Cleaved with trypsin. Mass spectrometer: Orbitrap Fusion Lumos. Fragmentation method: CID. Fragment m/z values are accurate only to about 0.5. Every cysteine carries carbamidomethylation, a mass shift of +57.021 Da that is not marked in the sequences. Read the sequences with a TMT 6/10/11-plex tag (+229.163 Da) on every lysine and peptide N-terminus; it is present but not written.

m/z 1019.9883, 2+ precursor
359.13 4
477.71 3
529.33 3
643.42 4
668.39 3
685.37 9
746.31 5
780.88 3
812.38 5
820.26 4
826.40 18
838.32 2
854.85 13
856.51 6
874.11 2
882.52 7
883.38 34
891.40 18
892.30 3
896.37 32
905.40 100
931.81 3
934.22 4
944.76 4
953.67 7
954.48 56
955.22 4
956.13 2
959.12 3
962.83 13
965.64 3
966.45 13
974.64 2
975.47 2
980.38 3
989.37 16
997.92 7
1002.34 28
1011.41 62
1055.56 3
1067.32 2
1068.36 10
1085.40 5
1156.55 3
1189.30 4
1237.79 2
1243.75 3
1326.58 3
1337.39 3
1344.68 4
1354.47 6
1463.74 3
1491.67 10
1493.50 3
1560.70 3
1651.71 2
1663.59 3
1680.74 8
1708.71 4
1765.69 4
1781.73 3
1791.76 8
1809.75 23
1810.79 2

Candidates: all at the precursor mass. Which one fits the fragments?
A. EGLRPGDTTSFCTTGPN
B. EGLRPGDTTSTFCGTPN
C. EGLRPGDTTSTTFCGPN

Answer B: EGLRPGDTTSTFCGTPN. Matches (b and y ions) = 17 for A, 22 for B and 16 for C.

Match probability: 0.99
Marked peaks:
ion	m/z
y8	883.38
y10	1085.40
y13	1354.47
y15^2	812.38
y16	1680.74
b1	359.13
b3	529.33
b4	685.37
b7	954.48
b8	1055.56
b9	1156.55
b10	1243.75
b11	1344.68
b12	1491.67
b13	1651.71
b13^2	826.40
b14	1708.71
b14^2	854.85
b15	1809.75
b15^2	905.40
y9-H2O	966.45
y10-H2O	1067.32
y10-NH3	1068.36
y13-NH3	1337.39
y14-NH3	1493.50
b4-NH3	668.39
b11-H2O	1326.58
b15-H2O	1791.76
b15-H2O^2	896.37
a12	1463.74
prec-H2O^2	1011.41
b15 isotope	1810.79